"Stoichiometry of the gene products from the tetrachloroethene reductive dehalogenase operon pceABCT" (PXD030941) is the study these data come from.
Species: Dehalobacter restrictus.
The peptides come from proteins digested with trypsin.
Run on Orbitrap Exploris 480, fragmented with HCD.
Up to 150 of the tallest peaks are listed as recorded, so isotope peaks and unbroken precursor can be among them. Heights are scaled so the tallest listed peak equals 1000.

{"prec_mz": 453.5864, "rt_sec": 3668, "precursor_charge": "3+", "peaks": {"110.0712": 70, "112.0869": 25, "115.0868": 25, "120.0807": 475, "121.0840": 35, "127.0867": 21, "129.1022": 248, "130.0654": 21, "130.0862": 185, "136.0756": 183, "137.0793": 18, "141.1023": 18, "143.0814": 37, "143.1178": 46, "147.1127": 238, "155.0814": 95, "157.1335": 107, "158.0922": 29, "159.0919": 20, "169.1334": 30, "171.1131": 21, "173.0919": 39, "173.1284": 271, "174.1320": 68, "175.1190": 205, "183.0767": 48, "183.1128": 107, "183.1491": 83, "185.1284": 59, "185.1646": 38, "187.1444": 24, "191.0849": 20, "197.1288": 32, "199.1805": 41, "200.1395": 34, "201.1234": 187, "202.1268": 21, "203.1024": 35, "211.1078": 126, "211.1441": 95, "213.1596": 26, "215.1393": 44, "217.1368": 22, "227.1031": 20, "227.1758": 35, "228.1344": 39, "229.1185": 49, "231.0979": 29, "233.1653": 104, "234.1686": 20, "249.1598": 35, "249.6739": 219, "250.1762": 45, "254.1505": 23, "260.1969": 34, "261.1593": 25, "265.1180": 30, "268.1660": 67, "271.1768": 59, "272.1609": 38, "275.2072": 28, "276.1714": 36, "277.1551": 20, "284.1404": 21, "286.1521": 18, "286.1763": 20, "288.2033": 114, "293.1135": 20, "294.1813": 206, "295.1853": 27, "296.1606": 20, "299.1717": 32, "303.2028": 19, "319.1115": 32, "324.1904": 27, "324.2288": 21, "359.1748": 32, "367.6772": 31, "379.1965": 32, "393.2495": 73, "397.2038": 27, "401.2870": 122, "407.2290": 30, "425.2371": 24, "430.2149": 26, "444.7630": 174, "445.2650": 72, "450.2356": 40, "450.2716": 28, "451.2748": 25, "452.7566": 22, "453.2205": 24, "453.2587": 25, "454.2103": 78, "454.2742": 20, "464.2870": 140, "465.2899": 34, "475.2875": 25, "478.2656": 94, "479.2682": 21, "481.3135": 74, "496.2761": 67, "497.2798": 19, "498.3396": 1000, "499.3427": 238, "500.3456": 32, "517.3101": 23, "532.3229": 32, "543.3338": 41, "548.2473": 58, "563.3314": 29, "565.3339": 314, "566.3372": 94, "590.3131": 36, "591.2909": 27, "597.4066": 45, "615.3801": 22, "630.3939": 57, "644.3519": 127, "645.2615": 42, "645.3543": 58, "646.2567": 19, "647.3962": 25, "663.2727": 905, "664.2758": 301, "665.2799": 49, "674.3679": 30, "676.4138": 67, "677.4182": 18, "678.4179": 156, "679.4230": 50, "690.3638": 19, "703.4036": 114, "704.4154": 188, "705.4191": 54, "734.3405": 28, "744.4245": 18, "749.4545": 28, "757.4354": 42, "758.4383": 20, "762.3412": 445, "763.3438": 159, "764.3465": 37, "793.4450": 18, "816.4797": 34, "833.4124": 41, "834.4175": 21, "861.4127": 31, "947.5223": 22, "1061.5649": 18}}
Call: ERFDDVVPLIR (99%)
Monoisotopic mass: 1357.7354 Da; Explained intensity: 41%; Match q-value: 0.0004; Protein's organism: Dehalobacter restrictus; Precursor neutral mass: 1357.737 Da; Stretches of unproven order: E1-R2, F3-D4
Annotation:
498.3396,y4
663.2727,b5
120.0807,imm. F
762.3412,b6
664.2758,b5 13C
499.3427,y4 13C
249.6739,y4(2+)
175.1190,y1
763.3438,b6 13C
401.2870,y3
288.2033,y2
481.3135,y4-NH3
271.1768,y2-NH3
548.2473,b4
665.2799,b5 13C2
250.1762,y4(2+) 13C
597.4066,y5
645.2615,b5-H2O
833.4124,a7
764.3465,b6 13C2
121.0840,imm. F 13C
500.3456,y4 13C2
861.4127,b7
158.0922,y1-NH3
112.0869,imm. R-NH3
834.4175,a7 13C
324.2288,internal-PLI
286.1521,b2
Probably mixed in: IALNMILDAEKK (3+, m/z 453.60): y1 147.1127, b2 185.1284, y2 275.2072, y4 475.2875, y5 590.3131, y6 703.4036, y7 816.4797, y8 947.5223, y9 1061.5649